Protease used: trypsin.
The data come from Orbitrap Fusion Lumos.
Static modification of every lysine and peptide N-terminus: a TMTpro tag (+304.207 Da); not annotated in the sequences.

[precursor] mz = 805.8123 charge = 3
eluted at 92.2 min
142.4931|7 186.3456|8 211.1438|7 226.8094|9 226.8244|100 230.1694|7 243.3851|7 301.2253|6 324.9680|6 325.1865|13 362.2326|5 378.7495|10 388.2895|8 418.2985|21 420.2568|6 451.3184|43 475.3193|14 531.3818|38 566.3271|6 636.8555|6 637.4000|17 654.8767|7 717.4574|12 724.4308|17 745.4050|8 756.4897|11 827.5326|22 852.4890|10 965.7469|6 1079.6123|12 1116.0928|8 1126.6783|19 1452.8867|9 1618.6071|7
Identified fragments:
  451.3184 y1
  531.3818 b2
  827.5326 b5
  418.2985 b1
  1126.6783 b8
  724.4308 y3
  637.4000 y2
  325.1865 internal-PLN
  1079.6123 y6
  756.4897 b4
  852.4890 y4
  211.1438 internal-LP
  566.3271 internal-PLNLQ
Proposed peptide: LLPQAIADPLNLQSWK
Reliability: near certain, 99%
PTMs: only the fixed ones
Calculated mass: 2414.4183 Da
Intensity explained: 48%
Backbone bonds with an ion: 10 of 15
Residues whose order the peaks leave open: P3-Q4, I6-D8, P9-L10, N11-L12